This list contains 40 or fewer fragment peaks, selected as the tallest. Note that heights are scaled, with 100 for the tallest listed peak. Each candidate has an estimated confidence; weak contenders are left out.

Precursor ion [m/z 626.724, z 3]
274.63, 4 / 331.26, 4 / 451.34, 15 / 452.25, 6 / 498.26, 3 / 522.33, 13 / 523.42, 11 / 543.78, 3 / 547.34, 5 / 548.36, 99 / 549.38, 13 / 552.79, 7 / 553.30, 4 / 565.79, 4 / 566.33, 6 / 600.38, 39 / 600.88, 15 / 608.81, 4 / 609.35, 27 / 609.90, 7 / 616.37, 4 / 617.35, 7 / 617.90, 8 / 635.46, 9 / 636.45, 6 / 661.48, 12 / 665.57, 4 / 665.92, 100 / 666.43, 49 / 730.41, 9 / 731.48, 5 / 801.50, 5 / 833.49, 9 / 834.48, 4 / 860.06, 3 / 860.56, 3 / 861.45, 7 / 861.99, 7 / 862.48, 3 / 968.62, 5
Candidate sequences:
- [TMTpro]-QSLSLPSSLLPK[TMTpro] - highly likely
Mods: a TMTpro tag on the N-terminus and a TMTpro tag on K12
Calculated monoisotopic mass: 1877.1483 Da
Matched intensity: 64%
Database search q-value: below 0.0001
Protein match: Transcriptional regulator (KY5_7255c, A0A291QLD5)
Neutral mass: 1877.150 Da
Residues whose order the peaks leave open: Q1-L5, P6-S7
Peaks accounted for:
451.34	y1
548.36	y2
661.48	y3
331.26	y3++
861.45	y5
833.49	b5
552.79	b8++
609.35	b9++
665.92	b10++
616.37	b3-NH3
543.78	b8-H2O++
600.38	b9-H2O++
452.25	y1 M+1
549.38	y2 M+1
834.48	b5 M+1

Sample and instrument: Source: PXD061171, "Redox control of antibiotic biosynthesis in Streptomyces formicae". The biological source of the sample is Streptomyces formicae. Sample conditions: material: whole-cell biomass; medium: SFM agar; time: 5 days growth. Enzyme: trypsin. For these measurements the instrument was Orbitrap Eclipse and fragmentation was done by CID. Fragment tolerance: 0.5 m/z.